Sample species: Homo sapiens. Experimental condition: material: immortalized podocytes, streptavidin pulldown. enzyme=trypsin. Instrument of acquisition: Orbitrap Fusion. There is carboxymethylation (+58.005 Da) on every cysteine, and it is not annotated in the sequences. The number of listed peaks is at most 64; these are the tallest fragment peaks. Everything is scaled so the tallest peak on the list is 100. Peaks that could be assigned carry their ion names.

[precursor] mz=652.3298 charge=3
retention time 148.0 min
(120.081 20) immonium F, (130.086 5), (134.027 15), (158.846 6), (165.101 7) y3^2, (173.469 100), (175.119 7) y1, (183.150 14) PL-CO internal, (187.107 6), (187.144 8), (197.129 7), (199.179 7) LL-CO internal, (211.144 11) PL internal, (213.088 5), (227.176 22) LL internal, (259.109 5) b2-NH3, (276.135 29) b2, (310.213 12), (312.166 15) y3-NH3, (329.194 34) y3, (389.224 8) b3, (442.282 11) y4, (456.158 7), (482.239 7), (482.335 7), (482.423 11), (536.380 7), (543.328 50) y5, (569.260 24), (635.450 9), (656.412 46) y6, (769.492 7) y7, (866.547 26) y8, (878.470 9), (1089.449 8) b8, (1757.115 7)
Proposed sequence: FQIYFDNCPLLTIPGR
Probability: 0.99
Not ruled out: none in contention
Formula: C91H135N21O25S; Theoretical neutral mass: 1953.9659 Da; Error: +0.9 ppm; Backbone bonds with an ion: 9 of 15; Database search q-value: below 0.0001; Protein match: ATP-dependent RNA helicase DHX15 (DHX15, O43143); Location: 300-315; Organism: Homo sapiens